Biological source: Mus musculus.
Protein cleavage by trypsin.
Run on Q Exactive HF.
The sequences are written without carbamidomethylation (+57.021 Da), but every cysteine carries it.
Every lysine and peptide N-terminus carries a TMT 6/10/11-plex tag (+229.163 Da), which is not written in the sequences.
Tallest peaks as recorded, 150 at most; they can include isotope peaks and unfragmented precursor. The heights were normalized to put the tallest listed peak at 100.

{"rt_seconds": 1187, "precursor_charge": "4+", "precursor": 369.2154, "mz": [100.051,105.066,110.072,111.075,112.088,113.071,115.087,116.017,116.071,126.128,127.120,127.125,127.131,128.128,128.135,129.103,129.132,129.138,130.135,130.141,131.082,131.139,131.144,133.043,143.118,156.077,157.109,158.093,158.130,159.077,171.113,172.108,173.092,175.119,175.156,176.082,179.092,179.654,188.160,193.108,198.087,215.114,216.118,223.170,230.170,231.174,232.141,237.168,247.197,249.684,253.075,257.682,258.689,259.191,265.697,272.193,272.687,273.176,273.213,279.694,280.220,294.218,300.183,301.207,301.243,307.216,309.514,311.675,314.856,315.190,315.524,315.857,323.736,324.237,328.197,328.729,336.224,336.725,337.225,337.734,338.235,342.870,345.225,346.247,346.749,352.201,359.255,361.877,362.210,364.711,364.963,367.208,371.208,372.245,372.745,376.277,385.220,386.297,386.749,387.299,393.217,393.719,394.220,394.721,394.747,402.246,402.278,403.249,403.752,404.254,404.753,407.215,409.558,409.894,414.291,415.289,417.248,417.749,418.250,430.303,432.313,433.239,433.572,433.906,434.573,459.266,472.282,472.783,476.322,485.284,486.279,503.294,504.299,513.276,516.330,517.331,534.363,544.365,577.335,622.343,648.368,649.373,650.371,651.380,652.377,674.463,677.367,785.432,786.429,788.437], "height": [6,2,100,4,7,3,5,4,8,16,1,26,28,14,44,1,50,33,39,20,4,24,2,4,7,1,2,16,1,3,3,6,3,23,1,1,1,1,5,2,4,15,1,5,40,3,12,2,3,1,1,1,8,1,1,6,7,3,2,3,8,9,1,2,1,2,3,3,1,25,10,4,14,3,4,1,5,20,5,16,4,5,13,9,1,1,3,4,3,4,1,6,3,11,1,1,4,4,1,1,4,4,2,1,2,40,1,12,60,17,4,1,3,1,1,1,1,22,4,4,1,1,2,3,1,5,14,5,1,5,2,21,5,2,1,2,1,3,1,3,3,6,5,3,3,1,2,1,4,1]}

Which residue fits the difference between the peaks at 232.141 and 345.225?
The gap comes to 113.084. The residue that fits is leucine or isoleucine (L/I), residue mass 113.084.

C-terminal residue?
Arginine (R)

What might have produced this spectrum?
1. KSCHTGLGR	99%

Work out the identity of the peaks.
110.072	imm H
111.075	imm H M+1
112.088	imm R-NH3
126.128	tag reporter
127.120	tag reporter
127.125	tag reporter
127.131	tag reporter
128.128	tag reporter
128.135	tag reporter
129.132	tag reporter
129.138	tag reporter
130.135	tag reporter
130.141	tag reporter
131.082	int TG-CO
131.139	tag reporter
131.144	tag reporter
133.043	imm C(cam)
143.118	int GL-CO
157.109	y1-H2O
158.093	y1-NH3
159.077	int TG
171.113	int GL
175.119	y1
215.114	y2-NH3
216.118	y2-NH3 M+1
230.170	whole tag
231.174	whole tag M+1
232.141	y2
294.218	b1 2+
311.675	y6-H2O 2+
328.197	y3-NH3
328.729	b2-H2O 2+
337.734	b2 2+
338.235	b2 2+ M+1
345.225	y3
364.711	precursor-H2O 4+
364.963	precursor-H2O 4+ M+1
385.220	y4-NH3
402.246	y4
403.249	y4 M+1
417.749	b3 2+
418.250	b3 2+ M+1
485.284	y5-H2O
486.279	b4 2+
503.294	y5
504.299	y5 M+1
622.343	y6-H2O
674.463	b2

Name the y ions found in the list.
y1, y2, y3, y4 and y5.

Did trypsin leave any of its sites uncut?
Yes, 1: after K1.